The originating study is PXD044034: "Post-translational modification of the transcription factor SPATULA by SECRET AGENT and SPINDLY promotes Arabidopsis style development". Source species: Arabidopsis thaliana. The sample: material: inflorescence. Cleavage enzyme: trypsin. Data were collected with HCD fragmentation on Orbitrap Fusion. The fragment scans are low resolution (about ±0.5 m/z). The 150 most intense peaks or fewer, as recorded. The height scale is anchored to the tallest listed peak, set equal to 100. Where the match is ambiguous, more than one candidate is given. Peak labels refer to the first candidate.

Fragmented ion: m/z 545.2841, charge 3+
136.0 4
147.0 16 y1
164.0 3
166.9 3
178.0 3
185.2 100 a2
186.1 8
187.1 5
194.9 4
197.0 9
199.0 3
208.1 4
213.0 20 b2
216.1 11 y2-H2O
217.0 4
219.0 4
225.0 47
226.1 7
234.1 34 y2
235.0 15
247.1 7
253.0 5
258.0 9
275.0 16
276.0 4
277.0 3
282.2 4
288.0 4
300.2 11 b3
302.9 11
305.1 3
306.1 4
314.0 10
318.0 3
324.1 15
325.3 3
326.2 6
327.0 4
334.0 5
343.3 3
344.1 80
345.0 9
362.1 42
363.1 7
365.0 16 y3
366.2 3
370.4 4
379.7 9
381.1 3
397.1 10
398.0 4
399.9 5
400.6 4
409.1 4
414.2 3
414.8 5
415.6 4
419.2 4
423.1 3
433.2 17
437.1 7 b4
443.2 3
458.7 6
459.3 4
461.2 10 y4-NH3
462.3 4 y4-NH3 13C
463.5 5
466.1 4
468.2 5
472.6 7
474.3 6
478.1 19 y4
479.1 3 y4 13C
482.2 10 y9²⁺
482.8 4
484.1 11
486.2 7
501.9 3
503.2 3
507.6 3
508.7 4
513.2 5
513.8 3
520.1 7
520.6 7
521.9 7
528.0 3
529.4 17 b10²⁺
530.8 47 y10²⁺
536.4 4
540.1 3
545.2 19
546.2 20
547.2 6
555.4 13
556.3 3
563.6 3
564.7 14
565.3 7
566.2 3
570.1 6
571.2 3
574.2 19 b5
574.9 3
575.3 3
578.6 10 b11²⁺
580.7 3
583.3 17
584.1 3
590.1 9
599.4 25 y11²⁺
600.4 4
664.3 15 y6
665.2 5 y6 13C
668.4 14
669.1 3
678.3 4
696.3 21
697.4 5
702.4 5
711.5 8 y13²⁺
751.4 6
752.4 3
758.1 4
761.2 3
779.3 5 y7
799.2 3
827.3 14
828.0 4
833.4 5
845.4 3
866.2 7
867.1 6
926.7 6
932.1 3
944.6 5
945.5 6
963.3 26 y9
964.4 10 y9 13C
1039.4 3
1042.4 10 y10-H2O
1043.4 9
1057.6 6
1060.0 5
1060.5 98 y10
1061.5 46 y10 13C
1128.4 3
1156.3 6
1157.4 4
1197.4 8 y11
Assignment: LVSHHPPSDSVLMSK, probability 0.99
Formula: C71H116N20O22S
Calculated mass: 1632.8294 Da
Precursor mass error: +0.7 ppm
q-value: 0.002
Stretches of unproven order: L1-V2, P7-S8